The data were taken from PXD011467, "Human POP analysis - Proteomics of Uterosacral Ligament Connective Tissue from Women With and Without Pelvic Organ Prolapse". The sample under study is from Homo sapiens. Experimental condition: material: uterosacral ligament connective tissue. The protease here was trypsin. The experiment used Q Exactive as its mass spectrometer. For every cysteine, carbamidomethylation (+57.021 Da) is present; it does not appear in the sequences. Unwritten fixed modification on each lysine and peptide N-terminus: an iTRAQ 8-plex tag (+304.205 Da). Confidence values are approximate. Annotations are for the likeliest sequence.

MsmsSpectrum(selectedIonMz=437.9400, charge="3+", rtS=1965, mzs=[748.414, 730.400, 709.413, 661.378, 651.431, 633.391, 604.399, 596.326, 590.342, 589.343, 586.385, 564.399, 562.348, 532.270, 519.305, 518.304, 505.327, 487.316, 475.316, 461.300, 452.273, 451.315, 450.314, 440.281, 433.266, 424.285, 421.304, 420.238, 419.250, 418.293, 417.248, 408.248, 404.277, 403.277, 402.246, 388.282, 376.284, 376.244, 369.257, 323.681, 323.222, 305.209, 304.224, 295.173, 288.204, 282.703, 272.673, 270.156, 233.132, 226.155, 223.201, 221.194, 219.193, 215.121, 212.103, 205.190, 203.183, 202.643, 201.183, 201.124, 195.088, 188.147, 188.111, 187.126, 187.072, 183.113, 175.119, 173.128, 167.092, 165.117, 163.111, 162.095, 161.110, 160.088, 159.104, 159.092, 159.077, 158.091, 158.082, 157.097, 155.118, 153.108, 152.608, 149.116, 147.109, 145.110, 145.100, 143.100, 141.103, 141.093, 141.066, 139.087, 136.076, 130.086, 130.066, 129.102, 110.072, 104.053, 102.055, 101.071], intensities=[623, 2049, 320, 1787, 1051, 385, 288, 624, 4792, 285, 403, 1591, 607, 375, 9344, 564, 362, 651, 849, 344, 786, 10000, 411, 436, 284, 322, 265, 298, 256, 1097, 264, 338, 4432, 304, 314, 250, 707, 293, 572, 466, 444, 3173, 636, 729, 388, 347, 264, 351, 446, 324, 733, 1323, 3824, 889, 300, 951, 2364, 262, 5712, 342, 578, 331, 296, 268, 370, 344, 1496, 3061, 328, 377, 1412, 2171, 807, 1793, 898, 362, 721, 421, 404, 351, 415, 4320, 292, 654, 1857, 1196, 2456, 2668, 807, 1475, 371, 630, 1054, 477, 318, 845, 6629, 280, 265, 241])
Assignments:
451.315,y1 +K
564.399,y2 +L
282.703,y2++
651.431,y3 +S
404.277,b1 +V
519.305,b2 +D
590.342,b3 +A
661.378,b4 +A
748.414,b5 +S
730.400,b5-H2O
376.284,a1
562.348,a3
305.209,intact tag
Putative IDs:
#1 VDAASLK	98%
Modifications: only the fixed ones; Elemental formula: C44[13C]14H102N14[15N]2O17; Monoisotopic mass: 1310.8019 Da; Precursor mass error: -2.9 ppm; Cleavages seen: 6 of 6; From protein: Decorin (DCN, P07585); Location: 236-242; Taxon: Homo sapiens